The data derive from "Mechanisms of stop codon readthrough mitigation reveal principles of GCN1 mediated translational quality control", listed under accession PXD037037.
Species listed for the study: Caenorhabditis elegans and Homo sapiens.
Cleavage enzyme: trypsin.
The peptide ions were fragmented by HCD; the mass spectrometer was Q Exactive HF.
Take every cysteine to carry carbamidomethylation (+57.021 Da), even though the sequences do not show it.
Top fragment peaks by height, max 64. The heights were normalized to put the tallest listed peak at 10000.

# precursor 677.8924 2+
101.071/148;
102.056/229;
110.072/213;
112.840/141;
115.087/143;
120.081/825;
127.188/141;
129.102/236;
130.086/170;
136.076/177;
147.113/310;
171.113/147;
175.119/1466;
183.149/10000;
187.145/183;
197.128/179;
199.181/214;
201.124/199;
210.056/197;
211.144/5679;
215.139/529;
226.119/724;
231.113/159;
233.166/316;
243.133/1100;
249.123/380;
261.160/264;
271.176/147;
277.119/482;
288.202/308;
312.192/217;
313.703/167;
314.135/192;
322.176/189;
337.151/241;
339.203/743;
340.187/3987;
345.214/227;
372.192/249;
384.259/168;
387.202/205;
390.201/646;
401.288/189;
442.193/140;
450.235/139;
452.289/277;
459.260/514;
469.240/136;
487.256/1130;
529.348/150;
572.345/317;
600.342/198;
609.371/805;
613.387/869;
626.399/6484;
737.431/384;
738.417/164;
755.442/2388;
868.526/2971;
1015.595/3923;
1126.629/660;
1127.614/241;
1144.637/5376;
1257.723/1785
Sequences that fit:
1. PLEFLEPQILR (prob. 0.99)
PTMs: none
Formula: C64H103N15O17
Precursor error: +3.4 ppm
Intensity explained: 92%
Cleavages seen: 10 of 10
Neutral mass: 1353.770 Da
Order not fixed by the main ion series: none
Annotation:
mz,ion
101.07,imm(Q)
102.06,imm(E)
120.08,imm(F)
175.12,y1
183.15,a2
211.14,b2
215.14,internal LE-CO
226.12,internal PQ
233.17,internal FL-CO
243.13,internal LE
249.12,internal EF-CO
261.16,internal FL
271.18,y2-NH3
277.12,internal EF
288.20,y2
312.19,a3
313.70,y5++
322.18,b3-H2O
339.20,internal PQI
340.19,b3
372.19,internal LEF-H2O
384.26,y3-NH3
390.20,internal LEF
401.29,y3
452.29,internal PQIL
459.26,a4
469.24,b4-H2O
487.26,b4
529.35,y4
572.35,a5
600.34,b5
609.37,y5-NH3
626.40,y5
737.43,y6-H2O
738.42,y6-NH3
755.44,y6
868.53,y7
1015.60,y8
1126.63,y9-H2O
1127.61,y9-NH3
1144.64,y9
1257.72,y10